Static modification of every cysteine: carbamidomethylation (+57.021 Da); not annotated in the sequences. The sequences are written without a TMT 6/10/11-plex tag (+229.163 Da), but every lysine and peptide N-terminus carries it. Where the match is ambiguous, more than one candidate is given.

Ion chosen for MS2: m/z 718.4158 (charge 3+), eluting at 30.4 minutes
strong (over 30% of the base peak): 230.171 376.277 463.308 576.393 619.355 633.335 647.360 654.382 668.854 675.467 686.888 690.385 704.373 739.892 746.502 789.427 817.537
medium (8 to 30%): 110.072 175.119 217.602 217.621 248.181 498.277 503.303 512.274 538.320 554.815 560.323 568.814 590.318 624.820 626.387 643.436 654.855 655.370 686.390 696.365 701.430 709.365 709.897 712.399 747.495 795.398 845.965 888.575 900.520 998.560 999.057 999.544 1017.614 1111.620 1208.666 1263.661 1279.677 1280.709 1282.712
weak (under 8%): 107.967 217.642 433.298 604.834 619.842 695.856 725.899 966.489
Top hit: SRPVGHCLEAAAVLSK, probability 99%
Intensity explained: 51%; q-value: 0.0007; Precursor neutral mass: 2152.226 Da; Cleavage: one end was not made by the enzyme
Marked peaks:
ion	m/z
y1	376.277
y2	463.308
y3	576.393
y4	675.467
y5	746.502
y6	817.537
y7	888.575
y8	1017.614
b7^2	512.274
b8^2	568.814
b9^2	633.335
b10^2	668.854
b11^2	704.373
b12^2	739.892
b13^2	789.427
b14^2	845.965
b9-NH3^2	624.820
b11-NH3^2	695.856
H immonium	110.072
whole tag	230.171

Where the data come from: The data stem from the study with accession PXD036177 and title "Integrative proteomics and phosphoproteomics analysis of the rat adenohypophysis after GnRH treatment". The sample was sourced from Rattus norvegicus. Sample conditions: material: adenohypophysis; multiplexed conditions: negative control and GnRH (gonadorelin) treated. Proteolysis was carried out with trypsin. Tandem mass spectra were obtained on Q Exactive HF by means of HCD fragmentation.